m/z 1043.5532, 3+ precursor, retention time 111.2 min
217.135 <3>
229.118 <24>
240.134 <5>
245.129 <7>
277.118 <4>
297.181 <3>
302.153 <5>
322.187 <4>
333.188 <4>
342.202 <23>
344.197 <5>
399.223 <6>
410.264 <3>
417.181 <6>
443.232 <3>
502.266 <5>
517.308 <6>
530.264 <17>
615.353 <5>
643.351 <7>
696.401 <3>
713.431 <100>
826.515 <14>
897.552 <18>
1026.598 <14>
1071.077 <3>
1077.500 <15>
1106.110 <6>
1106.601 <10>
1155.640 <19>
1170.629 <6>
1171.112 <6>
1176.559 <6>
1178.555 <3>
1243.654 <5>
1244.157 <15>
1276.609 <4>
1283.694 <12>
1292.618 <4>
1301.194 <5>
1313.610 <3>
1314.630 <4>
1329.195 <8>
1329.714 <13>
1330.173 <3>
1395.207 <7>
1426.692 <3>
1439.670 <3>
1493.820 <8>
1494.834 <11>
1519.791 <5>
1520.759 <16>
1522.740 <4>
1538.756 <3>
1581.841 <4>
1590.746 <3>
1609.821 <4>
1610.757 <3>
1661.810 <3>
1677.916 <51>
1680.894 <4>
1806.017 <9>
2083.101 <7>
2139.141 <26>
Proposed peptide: DLLMGIFEAGFEKPSPIQEEAIPVALTGR
Confidence in the match: 0.98
PTMs: none
Theoretical neutral mass: 3127.6264 Da
Matched intensity: 65%
Cleavages seen: 16 of 28
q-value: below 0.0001
Protein match: ATP-dependent RNA helicase DHH1 (SMACR_06365, A0A8S8ZH69)
Organism: Sordaria macrospora
Observed mass: 3127.638 Da
Matched peaks:
b2: 229.12
internal FE: 277.12
internal LMG: 302.15
y3: 333.19
b3: 342.20
a5: 502.27
y5: 517.31
b5: 530.26
a6: 615.35
b6: 643.35
y7-NH3: 696.40
y7: 713.43
y8: 826.52
y9: 897.55
y10: 1026.60
y11: 1155.64
y23++: 1243.65
y23++ iso1: 1244.16
y12: 1283.69
y14: 1493.82
y14 iso1: 1494.83
y16: 1677.92
y17: 1806.02
y20: 2139.14

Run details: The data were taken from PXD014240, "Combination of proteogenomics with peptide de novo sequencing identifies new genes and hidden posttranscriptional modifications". Organism(s): Sordaria macrospora. The protease used was trypsin.